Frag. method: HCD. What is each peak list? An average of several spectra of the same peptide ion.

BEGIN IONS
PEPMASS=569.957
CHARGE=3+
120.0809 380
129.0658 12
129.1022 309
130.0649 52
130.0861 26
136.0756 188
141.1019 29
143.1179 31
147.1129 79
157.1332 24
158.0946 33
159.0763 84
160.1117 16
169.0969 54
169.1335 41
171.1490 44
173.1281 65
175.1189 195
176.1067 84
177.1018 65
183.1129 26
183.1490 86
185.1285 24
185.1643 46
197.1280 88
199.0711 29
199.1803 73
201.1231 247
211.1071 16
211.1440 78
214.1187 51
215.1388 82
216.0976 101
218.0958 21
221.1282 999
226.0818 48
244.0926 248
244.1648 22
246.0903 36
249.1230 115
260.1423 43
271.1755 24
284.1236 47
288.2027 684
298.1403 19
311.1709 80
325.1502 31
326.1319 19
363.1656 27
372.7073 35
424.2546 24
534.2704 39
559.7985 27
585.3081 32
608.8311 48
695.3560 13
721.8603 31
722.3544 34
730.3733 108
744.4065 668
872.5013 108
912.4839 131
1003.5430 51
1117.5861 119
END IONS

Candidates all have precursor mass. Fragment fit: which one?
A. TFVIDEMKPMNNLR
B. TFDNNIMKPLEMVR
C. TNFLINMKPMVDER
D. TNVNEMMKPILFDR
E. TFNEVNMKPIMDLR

E, TFNEVNMKPIMDLR. b and y ions with a match: 8 for A, 8 for B, 4 for C, 2 for D and 12 for E.

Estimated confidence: 0.99
Matched peaks:
221.1282 a2
288.2027 y2
744.4065 y6
120.0809 imm F
244.0926 internal-NE
175.1189 y1
1117.5861 y9
249.1230 b2
730.3733 y12++
872.5013 y7
216.0976 internal-NE-CO
183.1490 internal-PI-CO
211.1440 internal-PI
1003.5430 y8
214.1187 internal-VN
608.8311 y10++
226.0818 internal-NE-H2O
260.1423 internal-MK
534.2704 y4
246.0903 internal-NM
372.7073 y6++
722.3544 y12-NH3++ isotope
158.0946 y1-NH3
721.8603 y12-NH3++
363.1656 b3
271.1755 y2-NH3
218.0958 internal-NM-CO